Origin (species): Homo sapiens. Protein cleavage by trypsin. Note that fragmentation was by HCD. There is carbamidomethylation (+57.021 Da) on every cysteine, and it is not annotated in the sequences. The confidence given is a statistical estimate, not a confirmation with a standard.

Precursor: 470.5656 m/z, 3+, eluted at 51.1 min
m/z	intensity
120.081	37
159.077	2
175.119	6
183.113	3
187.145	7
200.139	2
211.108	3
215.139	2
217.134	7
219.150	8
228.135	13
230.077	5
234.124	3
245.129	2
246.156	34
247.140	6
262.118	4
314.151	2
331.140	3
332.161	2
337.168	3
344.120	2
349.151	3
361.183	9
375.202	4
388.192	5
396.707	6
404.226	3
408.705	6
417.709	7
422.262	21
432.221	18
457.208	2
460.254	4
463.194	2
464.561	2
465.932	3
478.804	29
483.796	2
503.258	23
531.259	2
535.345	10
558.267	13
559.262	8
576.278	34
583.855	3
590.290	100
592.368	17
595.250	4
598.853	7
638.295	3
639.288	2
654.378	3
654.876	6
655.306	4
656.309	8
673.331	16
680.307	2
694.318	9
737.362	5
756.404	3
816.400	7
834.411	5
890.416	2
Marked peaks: Imm-F = 120.081 | int(SA) = 159.077 | y1 = 175.119 | a2 = 200.139 | b2-NH3 = 211.108 | int(PF-CO) = 217.134 | b2 = 228.135 | int(NF-CO) = 234.124 | int(PF) = 245.129 | y2 = 246.156 | int(NF) = 262.118 | int(PFS-H2O) = 314.151 | int(NFS-H2O) = 331.140 | int(PFS) = 332.161 | int(NFS) = 349.151 | y3 = 361.183 | b3 = 375.202 | y8-H2O 2+ = 408.705 | y8 2+ = 417.709 | y4 = 432.221 | int(NFSN) = 463.194 | p-H2O 3+ = 464.561 | y5 = 503.258 | b5-H2O = 558.267 | b5 = 576.278 | y6 = 590.290 | b6-NH3 = 656.309 | b6 = 673.331 | y7 = 737.362 | y8-H2O = 816.400 | y8 = 834.411
Candidate: INFSNPFSAADAR [99%]
Modified residues: none
Explained intensity: 66%
Backbone bonds with an ion: 10 of 12
Taxon: Homo sapiens
Residues whose order the peaks leave open: I1-N2, S4-N5